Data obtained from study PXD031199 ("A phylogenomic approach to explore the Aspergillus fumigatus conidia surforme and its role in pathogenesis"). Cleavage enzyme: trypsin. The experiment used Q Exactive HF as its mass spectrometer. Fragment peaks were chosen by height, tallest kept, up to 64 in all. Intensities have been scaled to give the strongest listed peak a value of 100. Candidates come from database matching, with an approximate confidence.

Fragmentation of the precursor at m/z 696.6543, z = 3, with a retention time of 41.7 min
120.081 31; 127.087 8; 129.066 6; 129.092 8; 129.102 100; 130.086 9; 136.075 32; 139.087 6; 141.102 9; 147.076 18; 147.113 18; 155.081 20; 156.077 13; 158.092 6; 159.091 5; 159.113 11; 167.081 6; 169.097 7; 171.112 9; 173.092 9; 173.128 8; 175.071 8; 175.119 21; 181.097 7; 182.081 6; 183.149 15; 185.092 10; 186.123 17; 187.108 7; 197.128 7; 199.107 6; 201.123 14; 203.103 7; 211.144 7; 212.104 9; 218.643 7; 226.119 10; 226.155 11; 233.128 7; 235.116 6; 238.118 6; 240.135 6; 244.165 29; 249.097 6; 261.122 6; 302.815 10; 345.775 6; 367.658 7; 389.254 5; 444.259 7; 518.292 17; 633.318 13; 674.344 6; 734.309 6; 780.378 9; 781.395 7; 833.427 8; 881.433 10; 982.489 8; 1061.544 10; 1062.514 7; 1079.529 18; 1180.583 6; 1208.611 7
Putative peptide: SSPGPSEHETPTTFDEITR
Certainty: firm
Bonds covered: 10 of 18
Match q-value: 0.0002
Neutral mass: 2086.941 Da
Order not fixed by the main ion series: P3-E9, I17-T18
Peak identities:
ion	m/z
immonium F	120.08
y1	175.12
a2	147.08
y9	1079.53
y3-18^2	186.12
y4	518.29
y5	633.32
y7	881.43
y6	780.38
y8	982.49
b2	175.07
y9-17	1062.51
y10	1180.58
y1-17	158.09
y3	389.25